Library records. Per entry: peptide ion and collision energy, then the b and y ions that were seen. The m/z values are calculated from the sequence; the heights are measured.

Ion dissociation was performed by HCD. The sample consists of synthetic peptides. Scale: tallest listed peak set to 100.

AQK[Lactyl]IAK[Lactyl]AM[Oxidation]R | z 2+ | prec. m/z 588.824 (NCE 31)
175.119, 26.8 [y1]
200.103, 43.6 [b2]
297.157, 0.4 [y4^2+]
322.154, 22.0 [y2]
393.191, 16.0 [y3]
400.219, 100.0 [b3]
489.276, 10.6 [y7^2+]
513.303, 9.0 [b4]
584.340, 2.1 [b5]
593.308, 18.9 [y4]
664.345, 74.9 [y5]
777.429, 40.1 [y6]
784.456, 4.7 [b6]
977.545, 42.2 [y7]

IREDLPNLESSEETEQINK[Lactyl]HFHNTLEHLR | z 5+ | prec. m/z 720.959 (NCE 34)
175.119, 33.8 [y1]
288.203, 3.1 [y2]
362.703, 14.3 [b6^2+]
419.725, 13.6 [b7^2+]
425.262, 9.2 [y3]
476.267, 12.9 [b8^2+]
510.273, 4.6 [y8^2+]
514.262, 37.6 [b4]
554.305, 8.3 [y4]
627.346, 100.0 [b5]
652.336, 12.5 [y10^2+]
667.389, 4.1 [y5]
697.024, 6.5 [y16^3+]
740.038, 6.3 [y17^3+]
752.394, 14.8 [y11^2+]
768.436, 7.0 [y6]
783.052, 7.1 [y18^3+]
809.416, 41.4 [y12^2+]
838.442, 98.8 [b7]
841.074, 11.0 [y20^3+]
865.958, 27.8 [y13^2+]
882.479, 9.7 [y7]
929.987, 17.8 [y14^2+]
951.526, 17.1 [b8]
994.508, 17.3 [y15^2+]
1019.538, 16.2 [y8]
1045.032, 27.8 [y16^2+]
1080.568, 6.7 [b9]
1109.554, 14.5 [y17^2+]
1166.607, 13.6 [y9]
1167.600, 9.6 [b10]
1174.075, 4.2 [y18^2+]
1217.591, 4.6 [y19^2+]
1218.088, 10.1 [b20^2+]
1261.107, 8.2 [y20^2+]
1303.665, 10.0 [y10]

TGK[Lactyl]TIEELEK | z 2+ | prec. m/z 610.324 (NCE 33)
147.113, 15.5 [y1]
159.076, 12.3 [b2]
276.155, 13.4 [y2]
359.193, 50.3 [b3]
389.239, 14.8 [y3]
416.208, 1.3 [b7^2+]
460.240, 7.8 [b4]
518.282, 16.3 [y4]
531.290, 10.7 [y8^2+]
647.325, 28.8 [y5]
760.409, 41.9 [y6]
861.456, 100.0 [y7]
944.494, 2.2 [b8]
1061.573, 13.3 [y8]
1118.594, 11.0 [y9]

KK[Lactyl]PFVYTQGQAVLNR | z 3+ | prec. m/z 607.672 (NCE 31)
145.085, 6.2 [y2^2+]
175.119, 100.0 [y1]
289.162, 22.5 [y2]
329.218, 10.0 [b2]
336.708, 1.3 [b5^2+]
350.709, 1.4 [y6^2+]
379.219, 2.2 [y7^2+]
402.246, 59.5 [y3]
418.239, 3.5 [b6^2+]
426.271, 0.9 [b3]
443.249, 9.1 [y8^2+]
468.763, 7.9 [b7^2+]
501.314, 37.0 [y4]
572.352, 68.5 [y5]
624.838, 4.1 [y11^2+]
672.408, 30.5 [b5]
700.410, 44.9 [y6]
757.432, 90.2 [y7]
835.471, 7.0 [b6]
986.538, 12.3 [y9]
1064.578, 3.9 [b8]
1121.599, 4.3 [b9]
1149.601, 0.7 [y10]
1248.670, 1.1 [y11]

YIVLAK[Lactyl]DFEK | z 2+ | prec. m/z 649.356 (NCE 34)
147.113, 21.5 [y1]
276.155, 5.3 [y2]
277.155, 100.0 [b2]
376.223, 19.0 [b3]
405.206, 2.0 [y6^2+]
423.224, 23.7 [y3]
461.748, 3.0 [y7^2+]
538.251, 29.2 [y4]
738.367, 34.4 [y5]
809.404, 80.6 [y6]
922.488, 76.6 [y7]
1021.556, 96.2 [y8]
1022.556, 46.1 [b8]
1134.641, 6.4 [y9]

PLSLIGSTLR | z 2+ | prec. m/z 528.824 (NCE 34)
175.119, 13.6 [y1]
211.144, 22.2 [b2]
288.203, 2.7 [y2]
298.176, 19.0 [b3]
389.251, 1.3 [y3]
411.260, 6.7 [b4]
476.283, 4.2 [y4]
524.344, 0.6 [b5]
533.304, 42.1 [y5]
646.388, 34.5 [y6]
759.472, 17.6 [y7]
846.504, 100.0 [y8]
959.588, 26.9 [y9]

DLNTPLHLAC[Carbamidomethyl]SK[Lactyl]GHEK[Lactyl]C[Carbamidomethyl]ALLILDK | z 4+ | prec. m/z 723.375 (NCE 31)
147.113, 46.7 [y1]
229.118, 100.0 [b2]
262.140, 42.7 [y2]
343.161, 14.2 [b3]
375.224, 40.3 [y3]
444.209, 17.0 [b4]
471.259, 1.9 [y11^3+]
488.267, 3.2 [b9^2+]
488.308, 14.1 [y4]
490.266, 1.2 [y12^3+]
541.262, 2.3 [b5]
582.614, 1.1 [b15^3+]
601.392, 15.5 [y5]
637.855, 0.6 [y10^2+]
639.325, 3.9 [y15^3+]
654.346, 5.2 [b6]
711.856, 3.3 [b12^2+]
714.476, 9.5 [y6]
740.367, 3.0 [b13^2+]
791.405, 12.4 [b7]
808.896, 3.1 [b14^2+]
877.121, 11.7 [b22^3+]
888.128, 26.1 [y22^3+]
904.489, 5.6 [b8]
915.463, 14.5 [b23^3+]
958.484, 2.5 [y15^2+]
975.526, 4.8 [b9]
1145.551, 20.2 [b19^2+]
1145.660, 4.0 [y9]
1222.589, 2.1 [b11]
1258.635, 2.0 [b21^2+]
1274.702, 0.5 [y10]

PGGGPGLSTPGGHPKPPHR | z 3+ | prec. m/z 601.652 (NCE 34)
155.081, 22.7 [b2]
175.119, 17.7 [y1]
212.103, 20.4 [b3]
253.645, 7.4 [y4^2+]
269.124, 30.8 [b4]
312.178, 1.1 [y2]
317.693, 1.2 [y5^2+]
366.177, 3.7 [b5]
366.219, 8.8 [y6^2+]
409.231, 7.4 [y3]
423.199, 6.8 [b6]
434.749, 5.4 [y7^2+]
463.259, 1.0 [y8^2+]
491.770, 1.8 [y9^2+]
506.283, 84.1 [y4]
536.283, 9.4 [b7]
536.762, 4.7 [b13^2+]
540.297, 50.2 [y10^2+]
590.820, 12.8 [y11^2+]
623.315, 3.3 [b8]
634.336, 28.0 [y12^2+]
634.378, 4.7 [y5]
649.336, 2.9 [b15^2+]
690.878, 8.8 [y13^2+]
719.389, 16.6 [y14^2+]
724.362, 3.4 [b9]
731.431, 100.0 [y6]
767.916, 33.5 [y15^2+]
796.426, 9.2 [y16^2+]
814.918, 2.2 [b18^2+]
824.937, 14.4 [y17^2+]
853.448, 36.9 [y18^2+]
868.490, 3.9 [y7]
878.437, 1.2 [b11]
925.511, 1.4 [y8]
935.458, 6.9 [b12]
982.533, 5.6 [y9]
1072.517, 15.1 [b13]
1079.586, 41.7 [y10]
1180.633, 7.3 [y11]
1267.665, 12.3 [y12]
1437.771, 1.6 [y14]